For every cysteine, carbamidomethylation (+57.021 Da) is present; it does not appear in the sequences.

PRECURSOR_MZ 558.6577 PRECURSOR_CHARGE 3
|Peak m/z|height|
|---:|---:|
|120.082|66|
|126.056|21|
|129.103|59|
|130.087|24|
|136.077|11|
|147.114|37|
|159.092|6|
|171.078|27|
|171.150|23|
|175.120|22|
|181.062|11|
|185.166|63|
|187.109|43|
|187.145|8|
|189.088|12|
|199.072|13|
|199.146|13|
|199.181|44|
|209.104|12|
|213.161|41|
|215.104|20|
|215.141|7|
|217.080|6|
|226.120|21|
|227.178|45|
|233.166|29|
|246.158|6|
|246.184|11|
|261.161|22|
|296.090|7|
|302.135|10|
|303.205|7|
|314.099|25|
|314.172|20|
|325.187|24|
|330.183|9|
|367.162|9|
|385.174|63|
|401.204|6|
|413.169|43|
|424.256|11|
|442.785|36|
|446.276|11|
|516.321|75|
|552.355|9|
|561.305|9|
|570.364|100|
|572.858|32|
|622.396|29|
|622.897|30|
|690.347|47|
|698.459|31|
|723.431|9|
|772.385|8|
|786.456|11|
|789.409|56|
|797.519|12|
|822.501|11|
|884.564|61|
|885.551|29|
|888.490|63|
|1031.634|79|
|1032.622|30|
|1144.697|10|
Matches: {"ESDVVIFSVKPQVVK": "secure, 99%"}
Mods: none
Chemical formula: C77H128N18O23
Mass error: +6.7 ppm
Bonds covered: 10 of 14
What each peak is: y5 (570.36); y9 (1031.63); y9++ (516.32); F immonium (120.08); internal-VI-CO (185.17); y8 (884.56); y1-H2O (129.10); internal-SV (187.11); b4-H2O (413.17); internal-VI (213.16); y1 (147.11); y8++ (442.79); y10++ (572.86); y6 (698.46); y11++ isotope (622.90); internal-IF-CO (233.17); y11++ (622.40); b3-H2O (314.10); internal-PQV (325.19); y1-NH3 (130.09); internal-VV-CO (171.15); internal-IF (261.16); internal-PQ (226.12); internal-DV (215.10); internal-DVV (314.17); internal-VV (199.15); b2-H2O (199.07); y7 (797.52); a2 (189.09); internal-PQVV (424.26); y2 (246.18); internal-SDV (302.14); y10 (1144.70); b7-H2O (772.39); internal-SDVV (401.20); b2 (217.08)

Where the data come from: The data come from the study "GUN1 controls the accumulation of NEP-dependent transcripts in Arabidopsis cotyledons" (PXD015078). Species: Arabidopsis thaliana. enzyme=trypsin. The data come from Q Exactive.